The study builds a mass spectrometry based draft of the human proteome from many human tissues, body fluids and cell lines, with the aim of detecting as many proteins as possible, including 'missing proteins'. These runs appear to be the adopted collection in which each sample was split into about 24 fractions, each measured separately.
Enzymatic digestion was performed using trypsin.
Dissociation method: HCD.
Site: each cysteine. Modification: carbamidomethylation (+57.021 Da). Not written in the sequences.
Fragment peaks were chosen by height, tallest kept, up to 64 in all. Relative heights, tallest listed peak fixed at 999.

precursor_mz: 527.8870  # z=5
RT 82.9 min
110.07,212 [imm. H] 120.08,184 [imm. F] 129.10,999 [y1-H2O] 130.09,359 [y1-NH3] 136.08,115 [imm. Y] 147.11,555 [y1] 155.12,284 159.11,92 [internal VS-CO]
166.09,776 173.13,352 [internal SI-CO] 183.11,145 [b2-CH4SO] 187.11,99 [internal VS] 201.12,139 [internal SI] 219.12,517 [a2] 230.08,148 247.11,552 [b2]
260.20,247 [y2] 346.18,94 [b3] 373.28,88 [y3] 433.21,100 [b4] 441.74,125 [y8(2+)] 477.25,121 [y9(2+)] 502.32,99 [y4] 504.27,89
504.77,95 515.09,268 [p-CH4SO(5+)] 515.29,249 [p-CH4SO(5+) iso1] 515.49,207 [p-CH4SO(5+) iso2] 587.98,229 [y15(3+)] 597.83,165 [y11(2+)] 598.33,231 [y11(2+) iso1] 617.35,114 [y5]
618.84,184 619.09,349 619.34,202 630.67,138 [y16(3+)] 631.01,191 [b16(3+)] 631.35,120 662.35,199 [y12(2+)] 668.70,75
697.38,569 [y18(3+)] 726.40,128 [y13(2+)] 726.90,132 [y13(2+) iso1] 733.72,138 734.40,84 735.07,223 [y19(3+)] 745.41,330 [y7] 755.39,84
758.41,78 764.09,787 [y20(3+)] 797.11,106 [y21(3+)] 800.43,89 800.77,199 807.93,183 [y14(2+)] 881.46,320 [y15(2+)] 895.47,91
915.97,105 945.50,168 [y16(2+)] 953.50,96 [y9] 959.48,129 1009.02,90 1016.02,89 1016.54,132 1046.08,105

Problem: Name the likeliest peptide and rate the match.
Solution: VM[+15.9949]VSISLKFYKELQAHGADELLK (confidence 99%)

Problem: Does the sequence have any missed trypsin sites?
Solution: The number of missed sites is 2: after K8 and K11.

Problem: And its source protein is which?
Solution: Actin-related protein 2/3 complex subunit 2 (ARPC2, O15144), residues 55 to 77.

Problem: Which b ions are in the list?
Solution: b2, b3, b4 and b16.

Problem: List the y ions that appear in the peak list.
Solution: y1, y2, y3, y4, y5, y7, y8, y9, y11, y12, y13, y14, y15, y16, y18, y19, y20 and y21.